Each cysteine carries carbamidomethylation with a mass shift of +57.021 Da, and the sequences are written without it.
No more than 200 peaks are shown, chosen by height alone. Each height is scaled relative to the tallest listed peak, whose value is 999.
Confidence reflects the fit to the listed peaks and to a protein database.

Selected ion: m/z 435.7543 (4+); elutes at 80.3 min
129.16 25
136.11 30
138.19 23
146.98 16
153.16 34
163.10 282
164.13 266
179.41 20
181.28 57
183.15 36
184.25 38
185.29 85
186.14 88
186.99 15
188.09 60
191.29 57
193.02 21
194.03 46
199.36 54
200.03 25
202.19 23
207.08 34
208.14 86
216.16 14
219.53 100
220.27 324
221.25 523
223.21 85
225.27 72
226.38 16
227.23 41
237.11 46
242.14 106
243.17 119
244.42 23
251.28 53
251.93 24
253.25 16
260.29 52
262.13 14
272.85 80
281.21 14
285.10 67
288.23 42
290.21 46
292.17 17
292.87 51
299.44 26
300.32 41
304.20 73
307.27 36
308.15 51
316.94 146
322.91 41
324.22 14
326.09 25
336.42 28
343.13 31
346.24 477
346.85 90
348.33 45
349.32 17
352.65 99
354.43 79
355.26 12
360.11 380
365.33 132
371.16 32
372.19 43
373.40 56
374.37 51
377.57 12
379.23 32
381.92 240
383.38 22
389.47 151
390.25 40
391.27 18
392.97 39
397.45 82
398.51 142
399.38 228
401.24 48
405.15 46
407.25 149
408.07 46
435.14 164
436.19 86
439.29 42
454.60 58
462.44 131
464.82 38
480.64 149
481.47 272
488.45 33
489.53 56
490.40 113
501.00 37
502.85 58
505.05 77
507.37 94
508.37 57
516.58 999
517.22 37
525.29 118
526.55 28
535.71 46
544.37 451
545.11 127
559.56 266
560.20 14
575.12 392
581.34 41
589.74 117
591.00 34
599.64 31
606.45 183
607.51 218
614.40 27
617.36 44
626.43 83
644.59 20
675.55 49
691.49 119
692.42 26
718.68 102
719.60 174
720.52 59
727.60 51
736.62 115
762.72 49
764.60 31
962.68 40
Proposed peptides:
1) QLRPGALLEAFFHLK | 99%
Modifications: none; Calculated mass: 1738.9883 Da; Mass error: -0.1 ppm; Intensity explained: 30%; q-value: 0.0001
Explained peaks: y2 (260.29); y3 (397.45); y4 (544.37); y4^2 (272.85); y5 (691.49); y5^2 (346.24); y6^2 (381.92); y9^2 (559.56); b2 (242.14); b7 (736.62); b10^2 (525.29); y2-17 (243.17); b10-18^2 (516.58); b7-18^2 or b7-17^2 (360.11); y5 isotope (692.42)

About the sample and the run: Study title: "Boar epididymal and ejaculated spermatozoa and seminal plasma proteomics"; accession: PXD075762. Species: Sus scrofa domesticus. Experimental condition: strain: Pietrain; material: epididymal spermatozoa; health: mature fertile; fraction: gel band 14; extract: SDS extraction, SDS-PAGE in-gel tryptic digest. Proteins were digested with trypsin. Run on LTQ Orbitrap Velos, fragmented with CID. Fragments were measured at unit resolution, so match them within 0.5 m/z.